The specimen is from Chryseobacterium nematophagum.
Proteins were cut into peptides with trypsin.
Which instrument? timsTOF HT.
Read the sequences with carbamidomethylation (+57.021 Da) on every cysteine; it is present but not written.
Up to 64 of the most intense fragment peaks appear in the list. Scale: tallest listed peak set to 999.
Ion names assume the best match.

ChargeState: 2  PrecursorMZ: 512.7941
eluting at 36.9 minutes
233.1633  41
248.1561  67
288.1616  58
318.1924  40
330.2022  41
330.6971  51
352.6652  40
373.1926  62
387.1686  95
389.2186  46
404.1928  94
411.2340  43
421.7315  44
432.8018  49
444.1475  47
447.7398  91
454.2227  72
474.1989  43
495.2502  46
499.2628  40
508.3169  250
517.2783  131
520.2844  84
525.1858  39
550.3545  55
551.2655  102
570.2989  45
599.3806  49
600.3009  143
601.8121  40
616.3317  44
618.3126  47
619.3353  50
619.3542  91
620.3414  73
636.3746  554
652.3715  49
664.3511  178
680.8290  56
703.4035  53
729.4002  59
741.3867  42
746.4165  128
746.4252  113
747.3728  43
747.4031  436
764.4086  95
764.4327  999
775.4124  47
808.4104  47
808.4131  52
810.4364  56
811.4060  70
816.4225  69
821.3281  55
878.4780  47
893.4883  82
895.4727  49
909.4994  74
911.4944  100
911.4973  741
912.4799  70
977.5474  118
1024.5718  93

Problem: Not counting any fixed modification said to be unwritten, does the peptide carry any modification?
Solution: No, none to report.

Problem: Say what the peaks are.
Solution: 508.3169 is y4, 636.3746 is y5, 764.4327 is y6, 911.4973 is y7, 389.2186 is b3, 517.2783 is b4, 664.3511 is b5, 878.4780 is b7, 619.3542 is y5-NH3, 746.4165 is y6-H2O, 747.4031 is y6-NH3, 893.4883 is y7-H2O, 447.7398 is y7-NH3^2+, 499.2628 is b4-H2O, 233.1633 is a2, 404.1928 is internal-FQQ, 551.2655 is internal-FQQF

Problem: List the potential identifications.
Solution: IFQQFITK
Chance of being right: 99%

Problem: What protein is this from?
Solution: DUF2490 domain-containing protein (D1632_08875, A0A3M7LCB8), residues 104 to 111.

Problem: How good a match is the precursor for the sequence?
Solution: The calculated m/z comes out at 512.7949, for an error of -1.6 ppm.

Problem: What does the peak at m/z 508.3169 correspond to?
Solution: The ion observed at m/z 508.3169 is y4. It represents the last 4 residues (FITK), charge 1+.

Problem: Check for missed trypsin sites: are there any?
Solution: Missed sites: 0.